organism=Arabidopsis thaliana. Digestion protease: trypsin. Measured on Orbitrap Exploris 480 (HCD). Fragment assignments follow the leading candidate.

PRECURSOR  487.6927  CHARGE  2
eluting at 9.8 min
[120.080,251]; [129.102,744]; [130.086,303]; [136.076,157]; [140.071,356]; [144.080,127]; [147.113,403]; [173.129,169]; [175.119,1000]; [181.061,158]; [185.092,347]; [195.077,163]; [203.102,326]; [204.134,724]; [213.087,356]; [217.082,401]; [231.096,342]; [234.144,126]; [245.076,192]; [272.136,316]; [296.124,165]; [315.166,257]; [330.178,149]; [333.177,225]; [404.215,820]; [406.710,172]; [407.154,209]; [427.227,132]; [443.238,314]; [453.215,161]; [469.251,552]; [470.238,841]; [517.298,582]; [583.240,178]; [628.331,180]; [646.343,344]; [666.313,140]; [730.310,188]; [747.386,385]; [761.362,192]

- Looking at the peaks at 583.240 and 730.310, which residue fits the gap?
  Gap: 147.070 | Match: phenylalanine (F) | Residue mass: 147.068

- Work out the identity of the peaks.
  147.113 y1, 234.144 y2, 583.240 y5, 730.310 y6, 245.076 b2, 129.102 y1-H2O, 130.086 y1-NH3, 666.313 y6-CH4SO, 217.082 a2, 120.080 immonium F

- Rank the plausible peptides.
  DEFSM[Oxidation]DSK
Conf.: 99%

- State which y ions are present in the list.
  y1, y2, y5 and y6.